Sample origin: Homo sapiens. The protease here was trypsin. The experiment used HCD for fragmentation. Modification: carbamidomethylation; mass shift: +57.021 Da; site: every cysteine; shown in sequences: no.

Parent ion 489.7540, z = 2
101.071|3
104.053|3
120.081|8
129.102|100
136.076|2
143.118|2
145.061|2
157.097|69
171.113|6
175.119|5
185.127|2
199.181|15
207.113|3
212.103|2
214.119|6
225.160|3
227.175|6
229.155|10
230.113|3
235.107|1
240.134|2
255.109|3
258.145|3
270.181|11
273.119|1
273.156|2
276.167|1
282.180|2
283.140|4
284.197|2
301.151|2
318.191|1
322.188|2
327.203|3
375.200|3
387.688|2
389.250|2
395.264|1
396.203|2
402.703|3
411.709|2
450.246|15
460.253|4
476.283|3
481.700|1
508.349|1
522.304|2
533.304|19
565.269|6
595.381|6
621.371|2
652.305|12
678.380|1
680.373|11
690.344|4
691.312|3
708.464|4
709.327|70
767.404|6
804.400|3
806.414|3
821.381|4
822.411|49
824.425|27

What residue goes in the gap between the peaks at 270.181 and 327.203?
Observed difference: 57.022. Matching residue: glycine (G). Residue mass: 57.021.

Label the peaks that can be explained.
immonium F 120.08
a1 129.10
LG-CO internal 143.12
GS internal 145.06
b1 157.10
LG internal 171.11
y1 175.12
LGS-H2O internal 240.13
LGS internal 258.15
b2 270.18
y5++ 283.14
y2 322.19
b3 327.20
y8-H2O++ 402.70
y8++ 411.71
y4 450.25
y5 565.27
y6 652.31
y7-H2O 691.31
y7 709.33
y8 822.41

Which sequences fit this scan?
(+43.01)-ILGSDGAFR
ID confidence: almost certain, 99%
Also possible: none close

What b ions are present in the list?
b1, b2 and b3.

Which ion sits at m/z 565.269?
m/z 565.269 = y5; the last 5 residues (DGAFR), charge 1+.

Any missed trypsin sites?
There are none.